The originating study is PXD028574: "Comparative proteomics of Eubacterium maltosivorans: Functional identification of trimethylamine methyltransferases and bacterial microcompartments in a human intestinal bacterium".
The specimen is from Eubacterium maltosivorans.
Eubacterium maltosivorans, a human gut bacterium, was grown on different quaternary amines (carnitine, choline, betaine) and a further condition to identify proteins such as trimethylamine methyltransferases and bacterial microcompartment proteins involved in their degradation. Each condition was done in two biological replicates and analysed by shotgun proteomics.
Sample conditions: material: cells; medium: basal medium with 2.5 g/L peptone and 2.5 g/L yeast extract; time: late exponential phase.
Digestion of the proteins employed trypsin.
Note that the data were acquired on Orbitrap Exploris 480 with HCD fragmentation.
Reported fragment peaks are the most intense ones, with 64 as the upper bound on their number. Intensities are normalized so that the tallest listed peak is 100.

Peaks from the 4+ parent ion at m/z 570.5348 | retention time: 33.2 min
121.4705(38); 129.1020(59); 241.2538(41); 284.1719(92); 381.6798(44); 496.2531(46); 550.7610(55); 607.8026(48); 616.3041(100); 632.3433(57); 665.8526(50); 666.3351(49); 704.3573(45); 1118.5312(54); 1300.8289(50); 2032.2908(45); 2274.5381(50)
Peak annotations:
y2	284.1719
y4	496.2531
y6^2	381.6798
y9	1118.5312
y10^2	616.3041
y11^2	665.8526
b5	632.3433
y1-H2O	129.1020
y9-H2O^2	550.7610
y10-NH3^2	607.8026
Best candidate: LNKEFMDAVINLEHEPDHK, strong
Mods: none
Formula: C100H155N27O32S
Calculated monoisotopic mass: 2278.1052 Da
Cleavages seen: 7 of 18
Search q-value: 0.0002
Species: Eubacterium maltosivorans
Measured neutral mass: 2278.110 Da